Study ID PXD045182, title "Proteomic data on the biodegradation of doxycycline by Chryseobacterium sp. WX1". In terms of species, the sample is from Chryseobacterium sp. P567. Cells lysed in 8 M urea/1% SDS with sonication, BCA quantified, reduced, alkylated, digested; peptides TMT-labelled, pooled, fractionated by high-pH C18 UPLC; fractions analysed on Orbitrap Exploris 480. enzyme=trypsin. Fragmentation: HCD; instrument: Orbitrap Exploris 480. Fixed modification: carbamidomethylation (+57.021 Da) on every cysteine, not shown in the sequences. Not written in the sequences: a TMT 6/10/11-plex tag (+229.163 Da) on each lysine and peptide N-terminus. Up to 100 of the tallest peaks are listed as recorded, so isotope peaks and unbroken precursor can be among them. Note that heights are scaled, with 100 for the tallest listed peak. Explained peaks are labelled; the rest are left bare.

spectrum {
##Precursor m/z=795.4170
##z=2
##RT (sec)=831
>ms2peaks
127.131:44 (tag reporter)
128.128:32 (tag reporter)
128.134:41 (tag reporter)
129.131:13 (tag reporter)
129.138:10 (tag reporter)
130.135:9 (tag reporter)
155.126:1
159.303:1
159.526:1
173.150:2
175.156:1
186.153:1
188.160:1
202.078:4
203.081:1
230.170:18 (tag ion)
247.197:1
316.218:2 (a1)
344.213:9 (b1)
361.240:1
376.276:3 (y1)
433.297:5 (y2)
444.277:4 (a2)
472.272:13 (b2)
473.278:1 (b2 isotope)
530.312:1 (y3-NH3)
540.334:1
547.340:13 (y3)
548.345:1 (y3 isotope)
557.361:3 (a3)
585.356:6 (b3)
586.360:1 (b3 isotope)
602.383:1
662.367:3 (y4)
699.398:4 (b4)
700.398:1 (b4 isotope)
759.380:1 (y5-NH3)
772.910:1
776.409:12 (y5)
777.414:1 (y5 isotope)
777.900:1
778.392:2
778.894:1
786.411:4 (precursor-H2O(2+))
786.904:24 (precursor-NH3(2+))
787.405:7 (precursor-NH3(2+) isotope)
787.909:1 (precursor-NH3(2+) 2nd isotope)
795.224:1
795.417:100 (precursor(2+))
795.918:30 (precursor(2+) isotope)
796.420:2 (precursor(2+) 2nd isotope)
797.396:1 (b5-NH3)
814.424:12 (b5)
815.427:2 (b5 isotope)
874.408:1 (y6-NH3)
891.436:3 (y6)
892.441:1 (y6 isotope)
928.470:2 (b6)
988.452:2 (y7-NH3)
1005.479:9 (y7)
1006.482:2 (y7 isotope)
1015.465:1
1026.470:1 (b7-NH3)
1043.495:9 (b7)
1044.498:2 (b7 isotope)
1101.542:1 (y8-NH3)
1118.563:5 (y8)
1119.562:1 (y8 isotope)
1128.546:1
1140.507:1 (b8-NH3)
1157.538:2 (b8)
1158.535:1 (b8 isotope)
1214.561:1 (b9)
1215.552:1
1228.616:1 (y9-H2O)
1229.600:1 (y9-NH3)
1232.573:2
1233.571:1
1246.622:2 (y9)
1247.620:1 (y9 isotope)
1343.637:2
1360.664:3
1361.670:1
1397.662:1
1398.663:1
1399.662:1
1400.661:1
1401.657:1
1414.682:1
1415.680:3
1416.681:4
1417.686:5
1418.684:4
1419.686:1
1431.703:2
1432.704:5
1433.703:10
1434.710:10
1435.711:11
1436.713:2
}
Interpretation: NQINDNDNGK [99%]
Modified residues: only the fixed ones
Calculated mass: 1588.8211 Da
Precursor error: -1.0 ppm
Bond coverage: 9 of 9
Observed mass: 1588.819 Da
Order not shown by the fragments: none